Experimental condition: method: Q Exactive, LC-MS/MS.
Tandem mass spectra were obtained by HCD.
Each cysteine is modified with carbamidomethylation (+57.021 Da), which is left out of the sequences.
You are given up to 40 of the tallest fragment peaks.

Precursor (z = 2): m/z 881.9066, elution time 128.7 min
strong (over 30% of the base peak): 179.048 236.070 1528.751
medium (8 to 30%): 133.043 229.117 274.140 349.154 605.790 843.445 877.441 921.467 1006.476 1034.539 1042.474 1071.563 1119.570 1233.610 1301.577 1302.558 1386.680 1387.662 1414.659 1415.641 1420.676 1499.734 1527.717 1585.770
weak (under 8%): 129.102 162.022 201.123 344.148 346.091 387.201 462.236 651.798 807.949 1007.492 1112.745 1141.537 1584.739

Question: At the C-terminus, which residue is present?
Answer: Residue: cysteine (C).

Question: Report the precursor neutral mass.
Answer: With 1.00728 as the proton mass, (m/z − 1.00728) × 2 = 1761.799 Da.

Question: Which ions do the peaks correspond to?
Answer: 179.048 is y1 +C | 236.070 is y2 +G | 349.154 is y3 +L | 462.236 is y4 +L | 877.441 is y7 +RVC | 1006.476 is y8 +E | 1119.570 is y9 +L | 1233.610 is y10 +N | 229.117 is b2 +ID | 344.148 is b3 +D | 1042.474 is b9 | 1141.537 is b10 +V | 1301.577 is b11 +C | 1414.659 is b12 +L | 1527.717 is b13 +L | 1584.739 is b14 +G | 201.123 is a2 | 133.043 is imm(C(cam))

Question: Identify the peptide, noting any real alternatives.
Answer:
- IDDDANLERVCLLGC | 99%

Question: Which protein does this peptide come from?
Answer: All-trans-retinol dehydrogenase [NAD(+)] ADH4 (ADH4, P08319), residues 166 to 180.

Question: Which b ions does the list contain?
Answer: b2, b3, b9, b10, b11, b12, b13 and b14.